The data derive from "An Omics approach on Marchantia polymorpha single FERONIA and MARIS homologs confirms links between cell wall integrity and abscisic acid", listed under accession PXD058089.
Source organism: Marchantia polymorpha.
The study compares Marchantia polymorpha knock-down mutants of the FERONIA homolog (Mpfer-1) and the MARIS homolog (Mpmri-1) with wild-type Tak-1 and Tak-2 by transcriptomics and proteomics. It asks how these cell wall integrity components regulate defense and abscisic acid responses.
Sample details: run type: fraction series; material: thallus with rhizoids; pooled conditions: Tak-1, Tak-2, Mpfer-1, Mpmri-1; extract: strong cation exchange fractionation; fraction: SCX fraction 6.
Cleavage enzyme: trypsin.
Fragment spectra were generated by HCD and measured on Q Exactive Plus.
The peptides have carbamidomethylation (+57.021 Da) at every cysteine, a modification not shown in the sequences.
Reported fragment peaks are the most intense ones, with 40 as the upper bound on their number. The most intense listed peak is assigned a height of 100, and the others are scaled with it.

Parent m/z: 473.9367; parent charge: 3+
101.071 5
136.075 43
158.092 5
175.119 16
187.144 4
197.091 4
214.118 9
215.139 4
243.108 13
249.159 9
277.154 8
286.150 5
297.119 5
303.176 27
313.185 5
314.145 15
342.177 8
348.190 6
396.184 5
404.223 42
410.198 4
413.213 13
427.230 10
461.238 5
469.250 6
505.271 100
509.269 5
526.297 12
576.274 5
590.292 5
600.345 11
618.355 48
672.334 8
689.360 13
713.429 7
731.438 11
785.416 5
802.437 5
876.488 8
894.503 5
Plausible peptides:
* VNQAIYLLTTGAR (confidence 0.99)
Modifications: none; Formula: C63H106N18O19; Precursor error: +0.1 ppm; Explained intensity: 94%; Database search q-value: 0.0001; Protein match: Small ribosomal subunit protein uS7 domain-containing protein (AXG93_1550s1160, A0A176WQ19); Location: 146-158; Precursor neutral mass: 1418.788 Da; Order taken from the database: V1-N2, G11-A12
Annotation: 505.271 = y5; 618.355 = y6; 136.075 = imm(Y); 404.223 = y4; 303.176 = y3; 175.119 = y1; 314.145 = NQA internal; 689.360 = b6; 413.213 = b4; 243.108 = NQ internal; 526.297 = b5; 731.438 = y7; 600.345 = y6-H2O; 427.230 = NQAI internal; 249.159 = IY-CO internal; 214.118 = b2; 342.177 = b3; 876.488 = y8-H2O; 672.334 = b6-NH3; 277.154 = IY internal; 713.429 = y7-H2O; 348.190 = AIY internal; 894.503 = y8; 286.150 = y3-NH3; 785.416 = b7-NH3; 802.437 = b7; 509.269 = b5-NH3; 158.092 = y1-NH3; 313.185 = QAI internal; 396.184 = b4-NH3; 101.071 = imm(Q); 215.139 = LT internal; 197.091 = b2-NH3; 187.144 = LT-CO internal